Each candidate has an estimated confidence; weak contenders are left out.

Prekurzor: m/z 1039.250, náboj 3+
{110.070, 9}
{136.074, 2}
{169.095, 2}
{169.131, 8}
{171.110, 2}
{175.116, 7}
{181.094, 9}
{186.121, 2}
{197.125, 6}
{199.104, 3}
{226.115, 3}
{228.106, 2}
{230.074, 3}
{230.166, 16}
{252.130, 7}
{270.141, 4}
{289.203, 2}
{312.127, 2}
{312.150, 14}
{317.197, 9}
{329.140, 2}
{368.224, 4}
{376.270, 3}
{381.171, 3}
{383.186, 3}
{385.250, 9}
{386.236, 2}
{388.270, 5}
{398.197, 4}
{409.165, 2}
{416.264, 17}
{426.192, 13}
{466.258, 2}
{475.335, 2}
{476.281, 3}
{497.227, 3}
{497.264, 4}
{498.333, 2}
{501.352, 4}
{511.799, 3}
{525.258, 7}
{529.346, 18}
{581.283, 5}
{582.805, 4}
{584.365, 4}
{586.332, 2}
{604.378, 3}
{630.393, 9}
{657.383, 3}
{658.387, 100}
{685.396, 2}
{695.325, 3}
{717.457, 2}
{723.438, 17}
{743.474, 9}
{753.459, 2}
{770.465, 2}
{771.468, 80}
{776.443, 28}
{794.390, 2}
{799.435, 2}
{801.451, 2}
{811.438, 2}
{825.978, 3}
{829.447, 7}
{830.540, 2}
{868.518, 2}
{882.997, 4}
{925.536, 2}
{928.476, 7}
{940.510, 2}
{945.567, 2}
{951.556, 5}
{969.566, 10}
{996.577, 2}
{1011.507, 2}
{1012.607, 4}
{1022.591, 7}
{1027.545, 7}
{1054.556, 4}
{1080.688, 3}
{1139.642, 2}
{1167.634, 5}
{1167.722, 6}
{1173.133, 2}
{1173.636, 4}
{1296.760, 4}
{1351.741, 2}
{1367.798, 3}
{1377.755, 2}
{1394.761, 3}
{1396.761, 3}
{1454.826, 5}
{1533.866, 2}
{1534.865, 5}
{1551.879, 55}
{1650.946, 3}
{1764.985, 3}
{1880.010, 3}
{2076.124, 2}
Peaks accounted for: 175.116 y1 +R; 385.250 y3 +PI; 498.333 y4 +I; 723.438 y6 +PQ; 1080.688 y7 +K[+229.1629]; 1167.722 y8 +S; 584.365 y8++; 1296.760 y9 +E; 1367.798 y10 +A; 1454.826 y11 +S; 1551.879 y12 +P; 776.443 y12++; 1650.946 y13 +V; 825.978 y13++; 1764.985 y14 +N; 882.997 y14++; 1880.010 y15 +D; 940.510 y15++; 2076.124 y17 +PV; 1173.133 y20++ +PTA; 317.197 b1 +[+229.1629]-S; 416.264 b2 +V; 529.346 b3 +I; 658.387 b4 +E; 771.468 b5 +I; 868.518 b6 +P; 969.566 b7 +T; 1351.741 b11; 368.224 y3-NH3; 1533.866 y12-H2O; 1534.865 y12-NH3; 753.459 b5-H2O; 951.556 b7-H2O; 1022.591 b8-H2O; 289.203 a1; 388.270 a2; 501.352 a3; 630.393 a4; 743.474 a5; 169.095 AP internal; 169.131 PV-CO internal; 171.110 PT-CO internal; 181.094 PT-H2O internal; 197.125 PV internal; 199.104 PT internal; 226.115 PQ internal; 230.074 DN internal; 252.130 PTA-H2O internal; 270.141 PTA internal; 312.150 PVD internal; 329.140 VDN internal; 383.186 APVD internal; 398.197 NVPS internal; 426.192 PVDN internal; 466.258 PTAPV internal; 525.258 PVDNV internal; 581.283 PTAPVD internal; 829.447 PSAESK[+229.1629] internal; 230.166 cleaved tag; 1173.636 y20++ iso1
Leading candidate: [+229.1629]-SVIEIPTAPVDNVPSAESK[+229.1629]PQIPIR (very strong, 99%)
Modifications: a TMT 6/10/11-plex tag on the N-terminus and a TMT 6/10/11-plex tag on K19
Theoretical neutral mass: 3114.7694 Da
Matched intensity: 84%
Bonds covered: 21 of 24
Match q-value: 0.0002
Order not shown by the fragments: P9-V10, P20-Q21, P23-I24

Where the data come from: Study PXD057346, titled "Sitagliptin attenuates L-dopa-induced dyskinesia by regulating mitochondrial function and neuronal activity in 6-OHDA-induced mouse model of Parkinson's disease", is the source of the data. Organism of origin: Mus musculus. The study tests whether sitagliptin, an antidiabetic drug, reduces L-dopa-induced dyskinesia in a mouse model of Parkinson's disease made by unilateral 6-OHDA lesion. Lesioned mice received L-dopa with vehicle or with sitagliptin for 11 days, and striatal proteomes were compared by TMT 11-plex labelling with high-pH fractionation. Sample details: run type: fraction series; material: striatum; mixed conditions: vehicle + L-dopa and sitagliptin + L-dopa; fraction: fraction 07. Enzymatic digestion was performed using trypsin. Acquisition: HCD on Orbitrap Exploris 240.